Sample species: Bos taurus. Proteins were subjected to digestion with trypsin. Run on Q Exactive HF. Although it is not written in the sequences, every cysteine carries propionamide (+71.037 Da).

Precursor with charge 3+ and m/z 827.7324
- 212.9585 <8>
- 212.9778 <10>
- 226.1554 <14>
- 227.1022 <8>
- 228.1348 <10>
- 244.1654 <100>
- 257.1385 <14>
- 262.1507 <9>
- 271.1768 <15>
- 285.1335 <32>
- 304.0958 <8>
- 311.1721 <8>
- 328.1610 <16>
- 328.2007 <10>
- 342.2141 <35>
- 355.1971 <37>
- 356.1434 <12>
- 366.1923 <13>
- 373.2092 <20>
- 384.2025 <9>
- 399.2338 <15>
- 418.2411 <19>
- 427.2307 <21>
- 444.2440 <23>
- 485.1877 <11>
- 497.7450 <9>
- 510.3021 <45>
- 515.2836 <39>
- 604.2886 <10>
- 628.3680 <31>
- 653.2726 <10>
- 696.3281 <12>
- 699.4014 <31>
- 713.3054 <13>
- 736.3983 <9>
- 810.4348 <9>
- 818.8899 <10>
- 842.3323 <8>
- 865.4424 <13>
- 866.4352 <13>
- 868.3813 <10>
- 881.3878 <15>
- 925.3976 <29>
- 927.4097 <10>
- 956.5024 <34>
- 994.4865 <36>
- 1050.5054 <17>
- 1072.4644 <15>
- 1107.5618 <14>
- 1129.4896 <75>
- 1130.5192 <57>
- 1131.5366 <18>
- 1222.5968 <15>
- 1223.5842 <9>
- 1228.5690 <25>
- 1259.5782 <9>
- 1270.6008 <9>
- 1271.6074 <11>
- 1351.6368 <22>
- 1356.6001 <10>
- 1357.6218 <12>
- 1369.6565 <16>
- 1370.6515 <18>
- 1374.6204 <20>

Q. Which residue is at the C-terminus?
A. That is lysine (K).

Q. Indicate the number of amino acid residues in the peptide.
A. It has 23 residues.

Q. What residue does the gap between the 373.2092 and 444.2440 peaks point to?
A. A gap of 71.0348 fits alanine (A), residue mass 71.0371.

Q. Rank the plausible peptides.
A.
#1 KAAAPAPEEELDECEQALAAEPK (prob. 0.99)

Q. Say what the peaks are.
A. y2-H2O (226.1554); int PE (227.1022); y2 (244.1654); b3 (271.1768); int EC (304.0958); int AAAP (311.1721); b4 (342.2141); y3-H2O (355.1971); int PEE (356.1434); y3 (373.2092); y4 (444.2440); int PEEE (485.1877); b10^2 (497.7450); b6 (510.3021); y5 (515.2836); y6 (628.3680); int PAPEEE (653.2726); y7 (699.4014); b8 (736.3983); y8-NH3 (810.4348); b9 (865.4424); b17^2 (927.4097); y9 (956.5024); b10 (994.4865); b11 (1107.5618); b12 (1222.5968); y11 (1259.5782); b13 (1351.6368); y12-H2O (1356.6001); y12 (1374.6204)
Likely co-fragmented peptide: HFVGYPTNSDFELK (2+), giving b2 (285.1335); b3 (384.2025); b5 (604.2886); y9 (1050.5054); y11 (1270.6008); y12 (1369.6565)